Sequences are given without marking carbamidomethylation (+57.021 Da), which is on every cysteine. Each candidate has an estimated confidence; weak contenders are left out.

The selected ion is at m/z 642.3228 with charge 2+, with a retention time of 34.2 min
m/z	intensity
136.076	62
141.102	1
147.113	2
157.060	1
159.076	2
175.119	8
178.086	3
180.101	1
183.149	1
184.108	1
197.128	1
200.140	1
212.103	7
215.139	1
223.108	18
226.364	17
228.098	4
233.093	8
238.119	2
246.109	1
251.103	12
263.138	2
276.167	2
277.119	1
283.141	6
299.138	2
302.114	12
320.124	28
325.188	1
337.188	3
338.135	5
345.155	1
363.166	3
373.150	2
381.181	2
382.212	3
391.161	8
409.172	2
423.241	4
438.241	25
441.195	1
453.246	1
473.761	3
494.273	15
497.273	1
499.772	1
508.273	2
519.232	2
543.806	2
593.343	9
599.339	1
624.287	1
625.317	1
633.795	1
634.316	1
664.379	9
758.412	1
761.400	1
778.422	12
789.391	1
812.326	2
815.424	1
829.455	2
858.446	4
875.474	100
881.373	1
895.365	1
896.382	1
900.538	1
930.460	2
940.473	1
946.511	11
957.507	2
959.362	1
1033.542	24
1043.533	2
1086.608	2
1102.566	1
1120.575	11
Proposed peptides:
1. YSSAPNAVAFTR: 99%
PTMs: none
Elemental formula: C57H86N16O18
Theoretical neutral mass: 1282.6306 Da
Precursor error: +0.3 ppm
Backbone bonds with an ion: 10 of 11
Protein match: Ras-specific guanine nucleotide-releasing factor RalGPS2 (RALGPS2, Q86X27)
Location: 84-95
Species: Homo sapiens
Neutral mass: 1282.631 Da
Residues whose order the peaks leave open: A9-F10
Peak annotations:
| m/z | ion |
|---|---|
| 175.119 | y1 |
| 276.167 | y2 |
| 494.273 | y4 |
| 593.343 | y5 |
| 664.379 | y6 |
| 778.422 | y7 |
| 875.474 | y8 |
| 438.241 | y8^2 |
| 946.511 | y9 |
| 473.761 | y9^2 |
| 1033.542 | y10 |
| 1120.575 | y11 |
| 251.103 | b2 |
| 338.135 | b3 |
| 409.172 | b4 |
| 761.400 | y7-NH3 |
| 858.446 | y8-NH3 |
| 508.273 | y10-H2O^2 |
| 1102.566 | y11-H2O |
| 233.093 | b2-H2O |
| 320.124 | b3-H2O |
| 391.161 | b4-H2O |
| 223.108 | a2 |
| 381.181 | a4 |
| 159.076 | int. SA |
| 184.108 | int. PN-CO |
| 212.103 | int. PN |
| 228.098 | int. SSA-H2O |
| 246.109 | int. SSA |
| 283.141 | int. APN |
| 382.212 | int. PNAV |
| 453.246 | int. PNAVA |
| 136.076 | imm(Y) |

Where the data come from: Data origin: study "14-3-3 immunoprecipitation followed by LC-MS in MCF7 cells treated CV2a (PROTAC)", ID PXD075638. Sample: Homo sapiens. Sample conditions: strain: MCF7; material: cells; extract: pan-14-3-3 immunoprecipitation. Protein digestion was performed with trypsin. The instrument in this experiment was Orbitrap Exploris 480; ions were fragmented by HCD.